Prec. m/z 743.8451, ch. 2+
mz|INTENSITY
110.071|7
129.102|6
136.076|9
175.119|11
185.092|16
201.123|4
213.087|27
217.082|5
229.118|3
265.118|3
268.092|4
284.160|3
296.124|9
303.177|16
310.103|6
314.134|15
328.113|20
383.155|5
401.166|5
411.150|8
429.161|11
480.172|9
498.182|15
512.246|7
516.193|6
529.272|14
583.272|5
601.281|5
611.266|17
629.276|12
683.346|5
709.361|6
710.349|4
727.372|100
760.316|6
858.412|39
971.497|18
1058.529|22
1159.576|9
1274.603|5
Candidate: DPDTSLMPTPEQR
Conf.: near certain
Modified residues: none | Elemental formula: C61H99N17O24S | Precursor mass error: -0.9 ppm | Bonds covered: 9 of 12 | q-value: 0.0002
Assignments:
- 175.12: y1
- 185.09: a2
- 201.12: int. SL
- 213.09: b2
- 217.08: int. DT
- 296.12: int. PDT-18
- 303.18: y2
- 310.10: b3-18
- 314.13: int. PDT
- 328.11: b3
- 401.17: a4
- 411.15: b4-18
- 429.16: b4
- 498.18: b5-18
- 512.25: y4-17
- 516.19: b5
- 529.27: y4
- 601.28: a6
- 611.27: b6-18
- 629.28: b6
- 709.36: y6-18
- 710.35: y6-17
- 727.37: y6
- 760.32: b7
- 858.41: y7
- 971.50: y8
- 1058.53: y9
- 1159.58: y10
- 1274.60: y11

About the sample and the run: Recorded for this sample: organism: SEM1b microbial consortium (Ruminiclostridium thermocellum, Coprothermobacter proteolyticus, Methanothermobacter thermautotrophicus and others); material: cells from culture; medium: spruce cellulose medium; time: 13 h. The peptides result from digestion with trypsin. MS instrument: Q Exactive | fragmentation: HCD.